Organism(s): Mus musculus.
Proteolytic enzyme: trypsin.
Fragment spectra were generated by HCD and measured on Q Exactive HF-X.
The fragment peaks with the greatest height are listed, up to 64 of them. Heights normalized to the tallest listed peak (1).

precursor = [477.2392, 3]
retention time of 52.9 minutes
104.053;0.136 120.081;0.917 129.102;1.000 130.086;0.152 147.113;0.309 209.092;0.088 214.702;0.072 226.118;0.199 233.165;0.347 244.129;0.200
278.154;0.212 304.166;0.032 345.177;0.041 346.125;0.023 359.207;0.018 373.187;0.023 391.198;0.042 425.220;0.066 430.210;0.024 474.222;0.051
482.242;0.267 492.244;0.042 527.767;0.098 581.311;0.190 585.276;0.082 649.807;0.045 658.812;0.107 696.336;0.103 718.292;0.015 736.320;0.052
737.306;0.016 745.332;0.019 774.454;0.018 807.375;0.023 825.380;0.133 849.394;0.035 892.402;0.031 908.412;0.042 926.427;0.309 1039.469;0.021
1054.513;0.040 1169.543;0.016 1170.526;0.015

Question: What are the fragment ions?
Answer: 147.113 y1 +K, 278.154 y2 +M, 425.220 y3 +F, 482.242 y4 +G, 581.311 y5 +V, 696.336 y6 +D, 825.380 y7 +E, 926.427 y8 +T, 1054.513 y9 +K, 527.767 y9²⁺, 1169.543 y10 +D, 585.276 y10²⁺, 658.812 y11²⁺ +F, 849.394 b7, 129.102 y1-H2O, 130.086 y1-NH3, 807.375 y7-H2O, 908.412 y8-H2O, 649.807 y11-H2O²⁺, 244.129 b4-NH3²⁺, 233.165 a2, 304.166 internal VGF, 345.177 internal DKT, 346.125 internal TED, 391.198 internal FDK, 474.222 internal DKTE, 492.244 internal FDKT, 104.053 Imm-M, 120.081 Imm-F

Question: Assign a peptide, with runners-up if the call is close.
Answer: LFDKTEDVGFMK 99%